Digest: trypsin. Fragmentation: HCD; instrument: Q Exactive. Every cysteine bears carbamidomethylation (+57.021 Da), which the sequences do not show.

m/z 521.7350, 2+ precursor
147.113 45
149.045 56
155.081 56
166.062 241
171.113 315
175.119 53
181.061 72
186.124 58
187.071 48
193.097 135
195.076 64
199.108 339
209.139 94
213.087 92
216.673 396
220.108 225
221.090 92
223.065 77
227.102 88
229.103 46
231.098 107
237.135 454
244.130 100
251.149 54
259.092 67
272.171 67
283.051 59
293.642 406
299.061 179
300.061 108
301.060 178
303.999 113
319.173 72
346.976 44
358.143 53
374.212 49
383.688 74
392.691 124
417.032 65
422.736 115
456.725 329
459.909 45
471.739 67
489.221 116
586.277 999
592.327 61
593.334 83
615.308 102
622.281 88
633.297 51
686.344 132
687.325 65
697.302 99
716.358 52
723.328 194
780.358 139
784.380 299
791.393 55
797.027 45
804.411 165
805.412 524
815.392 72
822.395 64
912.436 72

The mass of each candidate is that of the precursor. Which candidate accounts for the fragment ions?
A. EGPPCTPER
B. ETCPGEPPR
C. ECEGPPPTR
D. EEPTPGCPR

Answer D: EEPTPGCPR. Ion matches (b and y): 2 for A, 3 for B, 1 for C and 9 for D.

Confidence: confident, 99%
Peak identities:
175.119 → y(1)
231.098 → a(2)
259.092 → b(2)
272.171 → y(2)
293.642 → y(5)++
383.688 → y(7)-H2O++
392.691 → y(7)++
489.221 → y(4)
586.277 → y(5)
687.325 → y(6)
784.380 → y(7)